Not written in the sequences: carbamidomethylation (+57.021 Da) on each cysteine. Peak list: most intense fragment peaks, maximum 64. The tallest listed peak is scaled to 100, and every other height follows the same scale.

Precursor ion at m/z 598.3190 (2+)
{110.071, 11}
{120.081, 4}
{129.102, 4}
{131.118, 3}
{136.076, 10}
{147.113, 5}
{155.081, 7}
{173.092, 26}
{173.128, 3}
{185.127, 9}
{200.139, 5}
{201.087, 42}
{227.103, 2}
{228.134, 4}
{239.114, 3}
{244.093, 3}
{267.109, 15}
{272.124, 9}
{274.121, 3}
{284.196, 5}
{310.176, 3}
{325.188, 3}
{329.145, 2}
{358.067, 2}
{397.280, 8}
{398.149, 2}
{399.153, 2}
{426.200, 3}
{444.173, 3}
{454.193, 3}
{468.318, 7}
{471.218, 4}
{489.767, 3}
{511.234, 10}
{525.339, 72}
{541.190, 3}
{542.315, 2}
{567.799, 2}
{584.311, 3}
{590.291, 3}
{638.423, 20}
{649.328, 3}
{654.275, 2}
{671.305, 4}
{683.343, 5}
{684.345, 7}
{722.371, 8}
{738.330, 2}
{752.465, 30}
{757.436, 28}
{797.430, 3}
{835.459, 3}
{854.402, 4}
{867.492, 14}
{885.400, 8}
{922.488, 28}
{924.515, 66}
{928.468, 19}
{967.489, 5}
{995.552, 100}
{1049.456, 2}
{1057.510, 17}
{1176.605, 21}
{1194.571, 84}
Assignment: AEAGDNLGALVR(+10.01), probability 99%
Mods: a heavy SILAC label on R12; Share of listed intensity explained: 55%; Bonds covered: 10 of 11; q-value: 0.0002; Species: Homo sapiens; Stretches of unproven order: A1-E2
Peak assignments: 173.092 (a2), 185.127 (y1), 200.139 (internal NL-CO), 201.087 (b2), 228.134 (internal NL), 244.093 (internal AGD), 272.124 (b3), 284.196 (y2), 329.145 (b4), 397.280 (y3), 444.173 (b5), 468.318 (y4), 489.767 (y10-NH3++), 525.339 (y5), 541.190 (b6-NH3), 638.423 (y6), 654.275 (b7-NH3), 671.305 (b7), 752.465 (y7), 867.492 (y8), 924.515 (y9), 995.552 (y10)

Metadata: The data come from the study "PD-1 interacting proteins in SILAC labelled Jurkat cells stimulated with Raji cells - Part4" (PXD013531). The sample was prepared from Homo sapiens. Sample conditions: strain: Jurkat T cells with heavy-labelled Raji B cells; material: PD-1-OST affinity-purified complexes from cell lysate; extract: Strep-Tactin affinity purification. Cleavage enzyme: trypsin. MS instrument: Orbitrap Fusion Lumos. Multiply charged fragments may be listed at their singly charged m/z, since the data were charge-deconvoluted.